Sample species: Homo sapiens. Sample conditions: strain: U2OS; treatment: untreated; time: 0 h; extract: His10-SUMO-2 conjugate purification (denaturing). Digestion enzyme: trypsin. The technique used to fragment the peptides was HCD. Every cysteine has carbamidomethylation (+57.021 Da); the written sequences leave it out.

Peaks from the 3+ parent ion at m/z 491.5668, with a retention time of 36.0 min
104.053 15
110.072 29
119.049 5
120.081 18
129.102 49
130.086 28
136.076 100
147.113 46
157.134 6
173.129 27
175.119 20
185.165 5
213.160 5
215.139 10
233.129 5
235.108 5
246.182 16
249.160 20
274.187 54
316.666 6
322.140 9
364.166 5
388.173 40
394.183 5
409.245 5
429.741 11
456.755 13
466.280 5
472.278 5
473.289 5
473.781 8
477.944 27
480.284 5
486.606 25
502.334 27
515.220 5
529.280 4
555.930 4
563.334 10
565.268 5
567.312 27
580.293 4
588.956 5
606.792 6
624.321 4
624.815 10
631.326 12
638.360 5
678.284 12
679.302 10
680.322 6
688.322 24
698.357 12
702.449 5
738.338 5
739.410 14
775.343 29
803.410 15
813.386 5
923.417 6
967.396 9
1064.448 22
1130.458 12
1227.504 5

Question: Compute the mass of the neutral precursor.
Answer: 1471.679 Da, i.e. (m/z − 1.00728) × 3.

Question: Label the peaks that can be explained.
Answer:
| m/z | ion |
|---|---|
| 147.113 | y1 |
| 246.182 | y2 |
| 409.245 | y3 |
| 480.284 | y4 |
| 567.312 | y5 |
| 698.357 | y6 |
| 813.386 | y7 |
| 606.792 | y10++ |
| 688.322 | y11++ |
| 775.343 | b6 |
| 388.173 | b6++ |
| 1064.448 | b9 |
| 1227.504 | b10 |
| 129.102 | y1-H2O |
| 130.086 | y1-NH3 |
| 233.129 | a2 |
| 235.108 | int. AY |
| 322.140 | int. SAY |
| 515.220 | int. RNED |
| 104.053 | immonium M |
| 136.076 | immonium Y |

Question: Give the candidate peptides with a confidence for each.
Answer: PYRNEDMSAYVK (confidence 99%)

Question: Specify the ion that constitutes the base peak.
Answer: m/z 136.076: immonium Y, the immonium ion of tyrosine.

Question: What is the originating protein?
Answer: YEATS domain-containing protein 4 (YEATS4, O95619), residues 53 to 64.

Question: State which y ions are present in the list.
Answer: y1, y2, y3, y4, y5, y6, y7, y10 and y11.